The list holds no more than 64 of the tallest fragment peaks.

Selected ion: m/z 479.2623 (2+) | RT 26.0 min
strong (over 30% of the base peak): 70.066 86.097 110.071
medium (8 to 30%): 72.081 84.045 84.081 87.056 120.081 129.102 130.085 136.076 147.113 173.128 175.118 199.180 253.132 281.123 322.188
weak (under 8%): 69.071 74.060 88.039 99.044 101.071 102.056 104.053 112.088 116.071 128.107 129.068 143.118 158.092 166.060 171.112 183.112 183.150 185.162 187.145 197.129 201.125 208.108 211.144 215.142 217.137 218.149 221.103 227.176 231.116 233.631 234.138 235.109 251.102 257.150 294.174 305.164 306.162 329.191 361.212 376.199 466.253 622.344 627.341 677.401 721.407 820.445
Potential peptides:
- HE[+14.0157]LIEFR, uncertain, 40%
Measured neutral mass: 956.510 Da
Identified fragments: 84.045 imm(E-H2O) | 86.097 imm(L/I) | 102.056 imm(E) | 110.071 imm(H) | 112.088 imm(R-NH3) | 120.081 imm(F) | 158.092 y1-NH3 | 175.118 y1 | 199.180 int LI-CO | 227.176 int LI | 253.132 a2 | 257.150 int E[+14.0157]L | 281.123 b2 | 305.164 y2-NH3 | 322.188 y2 | 376.199 b3-H2O | 677.401 y5 | 820.445 y6

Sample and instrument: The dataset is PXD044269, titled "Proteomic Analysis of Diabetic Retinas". Biological source: Mus musculus. Sample details: strain: C57BL/6J; material: retina; extract: global proteome (no glycan enrichment). The digestion used trypsin. Fragment spectra were generated by HCD and measured on LTQ Orbitrap Velos.